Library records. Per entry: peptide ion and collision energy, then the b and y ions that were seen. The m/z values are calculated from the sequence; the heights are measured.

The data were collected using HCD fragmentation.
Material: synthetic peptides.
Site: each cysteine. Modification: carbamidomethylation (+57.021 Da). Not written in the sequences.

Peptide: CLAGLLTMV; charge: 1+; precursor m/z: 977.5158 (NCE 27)
249.127 ... 6 y2 | 274.122 ... 20 b2 | 345.159 ... 27 b3 | 350.174 ... 11 y3 | 402.181 ... 44 b4 |
515.265 ... 100 b5 | 628.349 ... 71 b6 | 704.401 ... 8 y7 | 729.396 ... 67 b7 | 860.437 ... 19 b8

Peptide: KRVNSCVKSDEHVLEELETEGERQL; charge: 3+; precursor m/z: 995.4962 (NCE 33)
132.102 ... 4 y1 | 416.262 ... 7 y3 | 587.803 ... 8 b10^2+ | 602.326 ... 20 y5 | 652.325 ... 11 b11^2+ |
720.854 ... 100 b12^2+ | 731.368 ... 10 y6 | 770.388 ... 89 b13^2+ | 826.930 ... 41 b14^2+ | 832.416 ... 34 y7 |
841.423 ... 7 y14^2+ | 844.446 ... 17 b7 | 891.452 ... 33 b15^2+ | 955.973 ... 31 b16^2+ | 961.458 ... 30 y8 |
963.458 ... 8 y16^2+ | 972.541 ... 10 b8 | 1012.515 ... 11 b17^2+ | 1074.543 ... 25 y9 | 1077.036 ... 7 b18^2+ |
1174.600 ... 20 b10 | 1203.585 ... 32 y10 | 1303.642 ... 11 b11 | 1332.628 ... 25 y11 | 1445.712 ... 31 y12

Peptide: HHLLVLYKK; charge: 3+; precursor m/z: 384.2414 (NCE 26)
147.113 ... 23 y1 | 194.608 ... 1 b3^2+ | 219.639 ... 5 y3^2+ | 251.150 ... 27 b4^2+ | 275.125 ... 60 b2 |
275.208 ... 38 y2 | 276.181 ... 20 y4^2+ | 300.684 ... 6 b5^2+ | 325.715 ... 12 y5^2+ | 388.209 ... 82 b3 |
438.271 ... 62 y3 | 501.293 ... 100 b4 | 507.329 ... 7 y8^2+ | 551.355 ... 97 y4 | 600.362 ... 40 b5 |
650.424 ... 49 y5 | 713.446 ... 3 b6 | 763.508 ... 6 y6